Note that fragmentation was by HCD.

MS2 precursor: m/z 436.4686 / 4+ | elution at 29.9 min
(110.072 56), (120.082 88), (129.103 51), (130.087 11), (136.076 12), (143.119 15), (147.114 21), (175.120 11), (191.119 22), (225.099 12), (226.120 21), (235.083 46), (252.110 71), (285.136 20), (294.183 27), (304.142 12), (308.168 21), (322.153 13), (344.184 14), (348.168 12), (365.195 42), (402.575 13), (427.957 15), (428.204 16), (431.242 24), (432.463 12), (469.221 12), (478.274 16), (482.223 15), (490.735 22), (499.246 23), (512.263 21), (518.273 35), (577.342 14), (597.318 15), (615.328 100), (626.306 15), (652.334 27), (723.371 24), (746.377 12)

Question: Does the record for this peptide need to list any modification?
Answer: No modifications to list.

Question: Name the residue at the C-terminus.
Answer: It is lysine (K).

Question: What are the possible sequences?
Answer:
* NHLFNKENMPSHFK, almost certain

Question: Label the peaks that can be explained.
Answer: 147.114 (y1+), 294.183 (y2+), 431.242 (y3+), 518.273 (y4+), 615.328 (y5+), 308.168 (y5++), 252.110 (b2+), 365.195 (b3+), 512.263 (b4+), 626.306 (b5+), 499.246 (b8++), 129.103 (y1-H2O+), 130.087 (y1-NH3+), 597.318 (y5-H2O+), 235.083 (b2-NH3+), 348.168 (b3-NH3+), 490.735 (b8-NH3++), 225.099 (internal-SH), 285.136 (internal-HF), 304.142 (internal-PSH-H2O), 322.153 (internal-PSH), 469.221 (internal-PSHF), 110.072 (H immonium), 120.082 (F immonium)

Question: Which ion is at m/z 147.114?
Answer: The m/z 147.114 peak is y1+, meaning the last residue (K), charge 1+.